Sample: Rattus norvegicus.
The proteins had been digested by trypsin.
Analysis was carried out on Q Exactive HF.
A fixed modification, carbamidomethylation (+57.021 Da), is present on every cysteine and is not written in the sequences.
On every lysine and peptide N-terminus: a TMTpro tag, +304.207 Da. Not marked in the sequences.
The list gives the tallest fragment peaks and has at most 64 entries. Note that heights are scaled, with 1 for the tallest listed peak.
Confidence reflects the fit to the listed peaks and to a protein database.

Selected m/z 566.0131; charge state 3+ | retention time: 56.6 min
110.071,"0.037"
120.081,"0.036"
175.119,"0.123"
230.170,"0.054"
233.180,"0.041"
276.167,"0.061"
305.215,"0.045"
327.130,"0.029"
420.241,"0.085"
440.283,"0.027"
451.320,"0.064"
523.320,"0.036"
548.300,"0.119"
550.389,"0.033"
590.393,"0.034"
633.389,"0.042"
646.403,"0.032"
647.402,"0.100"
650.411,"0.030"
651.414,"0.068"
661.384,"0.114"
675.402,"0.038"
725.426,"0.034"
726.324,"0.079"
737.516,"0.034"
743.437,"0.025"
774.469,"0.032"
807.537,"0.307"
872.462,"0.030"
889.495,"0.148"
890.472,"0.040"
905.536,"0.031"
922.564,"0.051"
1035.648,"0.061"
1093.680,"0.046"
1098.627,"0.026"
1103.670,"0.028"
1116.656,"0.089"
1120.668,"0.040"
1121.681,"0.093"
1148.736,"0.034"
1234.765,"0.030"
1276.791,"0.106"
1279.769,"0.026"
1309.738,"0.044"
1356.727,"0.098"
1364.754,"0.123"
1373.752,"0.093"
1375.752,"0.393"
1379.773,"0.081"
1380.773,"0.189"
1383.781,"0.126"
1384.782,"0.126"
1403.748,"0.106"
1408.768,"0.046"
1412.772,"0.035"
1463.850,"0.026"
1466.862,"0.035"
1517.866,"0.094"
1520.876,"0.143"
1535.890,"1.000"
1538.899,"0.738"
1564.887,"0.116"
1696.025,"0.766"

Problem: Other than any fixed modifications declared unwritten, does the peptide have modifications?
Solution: No, there is none to report.

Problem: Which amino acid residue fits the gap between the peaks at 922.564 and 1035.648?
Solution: Peak-to-peak difference 113.084; matches leucine or isoleucine (L/I), residue mass 113.084.

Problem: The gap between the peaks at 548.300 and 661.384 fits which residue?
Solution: Difference 113.084, in line with leucine or isoleucine (L/I) (residue mass 113.084).

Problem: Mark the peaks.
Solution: 175.119: y1 +R; 807.537: y4 +SLK; 922.564: y5 +D; 1035.648: y6 +I; 1148.736: y7 +I; 1276.791: y8 +Q; 420.241: b1 +D; 548.300: b2 +Q; 661.384: b3 +I; 774.469: b4 +I; 889.495: b5 +D; 590.393: y2-17; 905.536: y5-17; 872.462: b5-17; 633.389: a3; 1696.025: precursor; 305.215: tag ion

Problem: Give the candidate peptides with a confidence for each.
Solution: DQIIDSLKR
Posterior probability: 99%

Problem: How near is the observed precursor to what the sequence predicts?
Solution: Calculation gives m/z 566.0131, hence an error of -0.1 ppm.